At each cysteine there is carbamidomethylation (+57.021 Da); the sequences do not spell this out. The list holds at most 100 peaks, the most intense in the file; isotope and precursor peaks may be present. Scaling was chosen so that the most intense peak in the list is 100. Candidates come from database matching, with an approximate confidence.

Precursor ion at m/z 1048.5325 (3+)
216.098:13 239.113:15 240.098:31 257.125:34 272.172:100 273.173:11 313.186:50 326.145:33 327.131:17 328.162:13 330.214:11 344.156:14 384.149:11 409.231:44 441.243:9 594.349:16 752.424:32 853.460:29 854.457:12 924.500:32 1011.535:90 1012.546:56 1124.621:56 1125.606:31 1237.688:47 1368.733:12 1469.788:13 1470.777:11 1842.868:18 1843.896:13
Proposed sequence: LAQQSQGAVAAYLDEETMLLSATSAGKHPR
How sure: high, 90%
Error: +1.3 ppm
Bonds covered: 14 of 29
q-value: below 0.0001
Explained peaks: 272.17 y2, 1011.54 y10, 1124.62 y11, 1012.55 y10 13C, 313.19 b3, 1237.69 y12, 409.23 y3, 257.13 int. QQ, 326.15 int. QQS-H2O, 752.42 y7, 924.50 y9, 853.46 y8, 1842.87 y17, 594.35 y5, 344.16 int. QQS, 216.10 int. QS, 1469.79 y14, 328.16 int. AQQ, 1368.73 y13, 854.46 y8 13C, 273.17 y2 13C, 441.24 b4

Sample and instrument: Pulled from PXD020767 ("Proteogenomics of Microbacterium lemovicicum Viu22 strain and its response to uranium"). Sample: Microbacterium sp. LEw-1055. Proteins separated by SDS-PAGE, bands sliced and digested with trypsin; peptides analysed by nanoLC-MS/MS on a Q Exactive HF with a 180-min gradient. The sample: strain: Viu22. Proteolysis was carried out with trypsin. Instrument | Q Exactive HF.